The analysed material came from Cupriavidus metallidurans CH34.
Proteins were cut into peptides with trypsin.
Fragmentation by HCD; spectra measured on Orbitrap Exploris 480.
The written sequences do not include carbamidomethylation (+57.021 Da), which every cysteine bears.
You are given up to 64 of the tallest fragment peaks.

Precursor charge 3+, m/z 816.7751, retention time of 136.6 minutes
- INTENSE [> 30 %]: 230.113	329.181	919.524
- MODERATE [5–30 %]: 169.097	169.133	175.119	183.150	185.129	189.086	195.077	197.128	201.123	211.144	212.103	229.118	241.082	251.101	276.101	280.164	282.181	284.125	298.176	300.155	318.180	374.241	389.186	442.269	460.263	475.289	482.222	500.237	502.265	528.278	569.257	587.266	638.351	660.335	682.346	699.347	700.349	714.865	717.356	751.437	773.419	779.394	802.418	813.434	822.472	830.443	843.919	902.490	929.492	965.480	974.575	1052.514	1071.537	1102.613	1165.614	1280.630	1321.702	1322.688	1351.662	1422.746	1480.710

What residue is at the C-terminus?
K, that is, lysine.

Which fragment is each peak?
374.241 -> y3 +NIK, 475.289 -> y4 +T, 638.351 -> y5 +Y, 751.437 -> y6 +I, 822.472 -> y7 +A, 919.524 -> y8 +P, 460.263 -> y8(2+), 1321.702 -> y12, 1422.746 -> y13 +T, 230.113 -> b2 +TQ, 329.181 -> b3 +V, 442.269 -> b4 +I, 717.356 -> b7 +SGM, 830.443 -> b8 +I, 902.490 -> y8-17, 1102.613 -> y10-17, 1165.614 -> y22-17(2+), 212.103 -> b2-18, 699.347 -> b7-18, 169.097 -> internal-PA, 169.133 -> internal-PV-28, 183.150 -> internal-IP-28, 185.129 -> internal-AI, 189.086 -> internal-TS, 197.128 -> internal-PV, 201.123 -> internal-IS, 211.144 -> internal-IP, 276.101 -> internal-SGM, 280.164 -> internal-PVT-18, 282.181 -> internal-LPA, 298.176 -> internal-PVT, 389.186 -> internal-ISGM, 500.237 -> internal-PVTSD, 587.266 -> internal-PVTSDS, 660.335 -> internal-PAIYTN

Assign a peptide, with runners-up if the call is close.
TQVISGMIPVTSDSLPAIYTNIK (prob. 99%)

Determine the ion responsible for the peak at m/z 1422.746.
Ion y13 is the peak at m/z 1422.746: the last 13 residues (TSDSLPAIYTNIK), charge 1+.

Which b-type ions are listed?
b2, b3, b4, b7 and b8.

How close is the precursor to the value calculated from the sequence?
m/z (calc) = 816.7733; error = +2.2 ppm.

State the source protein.
Extra-cytoplasmic solute receptor protein (bug, Q1LBZ3), residues 193 to 215.